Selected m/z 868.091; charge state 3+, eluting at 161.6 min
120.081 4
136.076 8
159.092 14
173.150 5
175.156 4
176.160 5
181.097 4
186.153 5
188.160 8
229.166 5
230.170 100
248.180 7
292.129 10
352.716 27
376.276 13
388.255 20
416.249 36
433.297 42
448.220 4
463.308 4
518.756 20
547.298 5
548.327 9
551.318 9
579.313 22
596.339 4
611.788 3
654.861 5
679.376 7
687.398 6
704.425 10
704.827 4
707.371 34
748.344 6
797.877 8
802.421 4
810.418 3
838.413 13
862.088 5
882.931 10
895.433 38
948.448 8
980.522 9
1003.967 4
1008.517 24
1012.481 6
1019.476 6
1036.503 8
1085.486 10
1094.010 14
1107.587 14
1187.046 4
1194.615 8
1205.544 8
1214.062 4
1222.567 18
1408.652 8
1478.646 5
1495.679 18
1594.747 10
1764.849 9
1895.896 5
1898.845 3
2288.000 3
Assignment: (tmt)-WYQMGIVSWGEGC(cam)DRDGK(tmt)
Match probability: 0.99
Other possibilities: -
Mods: a TMT 6/10/11-plex tag on the N-terminus, carbamidomethylation on C13 and a TMT 6/10/11-plex tag on K18; Calculated mass: 2601.2510 Da; Intensity explained: 89%; Bonds covered: 14 of 17; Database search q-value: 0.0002; Precursor neutral mass: 2601.251 Da; Residues the ladder does not order: G10-E11, G12-D14
Assignments:
* 136.076 = immonium Y
* 159.092 = immonium W
* 230.170 = tag ion
* 292.129 = internal YQ
* 352.716 = y(4)++
* 376.276 = y(1)
* 388.255 = a(1)
* 416.249 = b(1)
* 433.297 = y(2)
* 518.756 = y(7)++
* 548.327 = y(3)
* 551.318 = a(2)
* 579.313 = b(2)
* 611.788 = y(9)++
* 679.376 = a(3)
* 687.398 = y(4)-NH3
* 704.425 = y(4)
* 704.827 = y(10)++
* 707.371 = b(3)
* 748.344 = y(11)++
* 797.877 = y(12)++
* 802.421 = y(5)-NH3
* 810.418 = a(4)
* 838.413 = b(4)
* 862.088 = precursor-H2O+++
* 882.931 = y(14)++
* 895.433 = b(5)
* 948.448 = y(15)++
* 980.522 = a(6)
* 1003.967 = y(16)-NH3++
* 1008.517 = b(6)
* 1012.481 = y(16)++
* 1019.476 = y(7)-NH3
* 1036.503 = y(7)
* 1085.486 = b(16)++
* 1094.010 = y(17)++
* 1107.587 = b(7)
* 1194.615 = b(8)
* 1205.544 = y(9)-NH3
* 1222.567 = y(9)
* 1408.652 = y(10)
* 1478.646 = y(11)-NH3
* 1495.679 = y(11)
* 1594.747 = y(12)
* 1764.849 = y(14)
* 1895.896 = y(15)
* 1898.845 = b(14)

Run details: Sample species: Homo sapiens. Recorded for this sample: material: lung tissue; clinical group: never-smoker lung adenocarcinoma without EGFR or ALK alteration; extract: tryptic peptides, high-pH reversed-phase fraction, global proteome; fraction: 13. The protease used was trypsin. Fragmentation was carried out by HCD, with Q Exactive as the instrument.